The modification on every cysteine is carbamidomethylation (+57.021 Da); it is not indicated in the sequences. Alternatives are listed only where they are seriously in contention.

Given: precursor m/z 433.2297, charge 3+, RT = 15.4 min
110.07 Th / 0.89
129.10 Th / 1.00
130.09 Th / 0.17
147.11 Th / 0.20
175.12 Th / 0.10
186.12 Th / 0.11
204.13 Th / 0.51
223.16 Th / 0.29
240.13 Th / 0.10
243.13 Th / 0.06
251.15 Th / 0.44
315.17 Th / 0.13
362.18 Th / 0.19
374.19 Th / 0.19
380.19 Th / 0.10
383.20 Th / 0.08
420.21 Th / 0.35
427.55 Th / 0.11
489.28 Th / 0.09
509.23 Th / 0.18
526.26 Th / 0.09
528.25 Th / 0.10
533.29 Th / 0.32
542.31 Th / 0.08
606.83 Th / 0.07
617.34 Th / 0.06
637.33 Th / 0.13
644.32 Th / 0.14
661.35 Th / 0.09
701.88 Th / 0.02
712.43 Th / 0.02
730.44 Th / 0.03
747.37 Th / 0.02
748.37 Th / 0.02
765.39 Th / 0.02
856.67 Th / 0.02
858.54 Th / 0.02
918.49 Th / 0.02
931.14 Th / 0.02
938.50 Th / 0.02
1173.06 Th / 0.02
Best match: HLEEKQLSEGK, confident
Modified residues: none
Chemical formula: C55H92N16O20
Calculated mass: 1296.6674 Da
Share of listed intensity explained: 87%
Cleavages seen: 8 of 10
Taxon: Homo sapiens
Observed mass: 1296.667 Da
Annotation:
110.07: immonium H
129.10: y1-H2O
130.09: y1-NH3
147.11: y1
186.12: y2-H2O
204.13: y2
223.16: a2
243.13: int LE
251.15: b2
315.17: y3-H2O
362.18: b3-H2O
374.19: b6-H2O(2+)
380.19: b3
383.20: b6(2+)
420.21: y4
427.55: parent-NH3(3+)
509.23: b4
533.29: y5
637.33: b5
644.32: y6-NH3
661.35: y6
747.37: b6-H2O
765.39: b6
918.49: y8

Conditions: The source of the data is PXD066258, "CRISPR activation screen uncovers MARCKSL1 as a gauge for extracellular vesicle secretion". Source organism: Homo sapiens. The study asks how cells balance plasma membrane budding and late endosome fusion in extracellular vesicle release, following up a CRISPRa screen that identified MARCKSL1 as a regulator of CD63 surface display. These runs are gel bands from TurboID proximity biotinylation pull-downs used to find MARCKSL1 interaction partners in human cells. Proteolysis: trypsin. MS2 fragmentation method: HCD.